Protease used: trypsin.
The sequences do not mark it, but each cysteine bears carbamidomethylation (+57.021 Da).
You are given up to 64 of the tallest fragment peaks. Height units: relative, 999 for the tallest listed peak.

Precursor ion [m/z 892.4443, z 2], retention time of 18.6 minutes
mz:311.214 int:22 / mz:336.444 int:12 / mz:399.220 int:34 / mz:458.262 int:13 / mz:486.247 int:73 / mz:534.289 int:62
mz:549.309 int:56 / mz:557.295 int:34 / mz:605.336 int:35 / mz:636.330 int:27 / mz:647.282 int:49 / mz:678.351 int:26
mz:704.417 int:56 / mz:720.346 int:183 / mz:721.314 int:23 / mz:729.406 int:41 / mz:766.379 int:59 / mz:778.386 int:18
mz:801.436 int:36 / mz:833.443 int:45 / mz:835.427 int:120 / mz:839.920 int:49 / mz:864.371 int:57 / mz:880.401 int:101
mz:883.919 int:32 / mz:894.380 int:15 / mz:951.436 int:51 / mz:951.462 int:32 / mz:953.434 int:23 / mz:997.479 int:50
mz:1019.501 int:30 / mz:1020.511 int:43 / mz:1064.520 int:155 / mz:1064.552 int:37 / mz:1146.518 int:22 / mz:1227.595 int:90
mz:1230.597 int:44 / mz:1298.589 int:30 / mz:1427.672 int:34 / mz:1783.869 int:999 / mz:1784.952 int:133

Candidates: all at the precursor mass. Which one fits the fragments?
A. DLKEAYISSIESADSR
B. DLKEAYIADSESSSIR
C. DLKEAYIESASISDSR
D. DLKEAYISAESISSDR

B (DLKEAYIADSESSSIR). Number of matched b and y ions: 9 for A, 13 for B, 9 for C and 9 for D.

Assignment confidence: 0.99
Assignments: 458.26 is a4, 486.25 is b4, 549.31 is y5, 557.30 is b5, 678.35 is y6, 720.35 is b6, 778.39 is y14²⁺, 833.44 is b7, 880.40 is y8, 883.92 is precursor-NH3²⁺, 951.44 is y9, 1019.50 is b9, 1064.52 is y10, 1227.60 is y11, 1427.67 is y13, 1783.87 is precursor